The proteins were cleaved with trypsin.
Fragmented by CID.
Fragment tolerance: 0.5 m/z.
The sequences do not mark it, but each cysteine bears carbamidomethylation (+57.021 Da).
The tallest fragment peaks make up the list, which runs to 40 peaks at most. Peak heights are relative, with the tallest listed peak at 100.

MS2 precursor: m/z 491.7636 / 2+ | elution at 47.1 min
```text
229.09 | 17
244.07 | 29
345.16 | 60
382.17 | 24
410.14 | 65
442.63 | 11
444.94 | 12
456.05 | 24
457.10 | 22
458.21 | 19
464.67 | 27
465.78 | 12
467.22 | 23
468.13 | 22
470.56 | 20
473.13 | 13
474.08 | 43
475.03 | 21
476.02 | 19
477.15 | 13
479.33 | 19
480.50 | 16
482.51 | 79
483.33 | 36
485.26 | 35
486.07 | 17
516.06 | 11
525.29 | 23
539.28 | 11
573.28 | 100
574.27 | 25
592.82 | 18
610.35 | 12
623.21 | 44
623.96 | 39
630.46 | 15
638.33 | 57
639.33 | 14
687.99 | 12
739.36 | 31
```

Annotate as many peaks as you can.
| m/z | ion |
|---|---|
| 244.07 | y2 |
| 345.16 | y3 |
| 458.21 | y4 |
| 573.28 | y5 |
| 410.14 | b4 |
| 525.29 | b5 |
| 638.33 | b6 |
| 739.36 | b7 |
| 382.17 | a4 |
| 482.51 | precursor-H2O++ |
| 574.27 | y5 M+1 |
| 639.33 | b6 M+1 |

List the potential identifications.
1) (-17.03)-QQGLDITPK - 95%